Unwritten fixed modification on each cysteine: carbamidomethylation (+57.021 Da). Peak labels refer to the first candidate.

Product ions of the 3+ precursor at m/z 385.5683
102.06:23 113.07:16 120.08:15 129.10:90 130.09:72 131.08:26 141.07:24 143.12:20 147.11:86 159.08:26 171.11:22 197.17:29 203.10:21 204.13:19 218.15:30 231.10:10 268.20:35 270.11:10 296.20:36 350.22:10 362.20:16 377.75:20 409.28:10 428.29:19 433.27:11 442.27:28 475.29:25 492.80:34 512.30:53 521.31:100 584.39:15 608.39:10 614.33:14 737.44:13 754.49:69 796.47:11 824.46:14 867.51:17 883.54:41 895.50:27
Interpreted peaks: {"y1": 147.11, "y2": 218.15, "y4": 428.29, "y5": 584.39, "y7": 754.49, "y7²⁺": 377.75, "y8": 883.54, "y8²⁺": 442.27, "y9²⁺": 492.80, "y10²⁺": 521.31, "b2": 171.11, "b8": 824.46, "y1-H2O": 129.10, "y1-NH3": 130.09, "y8-H2O²⁺": 433.27, "y10-H2O²⁺": 512.30, "a2": 143.12, "a8": 796.47, "internal GT-CO": 131.08, "internal GT-H2O": 141.07, "internal GT": 159.08, "internal TE-CO": 203.10, "internal TE": 231.10, "imm. E": 102.06}
Shortlist:
- LGTEGLRPLAK (near certain, 99%)
Formula: C51H91N15O15
Matched intensity: 74%
From protein: Isochorismatase domain-containing protein 2 (ISOC2, Q96AB3)
Taxon: Homo sapiens
Measured neutral mass: 1153.683 Da
Order taken from the database: G5-L6

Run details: Origin (species): Homo sapiens. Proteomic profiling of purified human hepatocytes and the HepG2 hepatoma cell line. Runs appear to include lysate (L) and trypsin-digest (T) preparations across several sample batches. Sample details: method: Q Exactive, LC-MS/MS. Fragment ions were generated by HCD.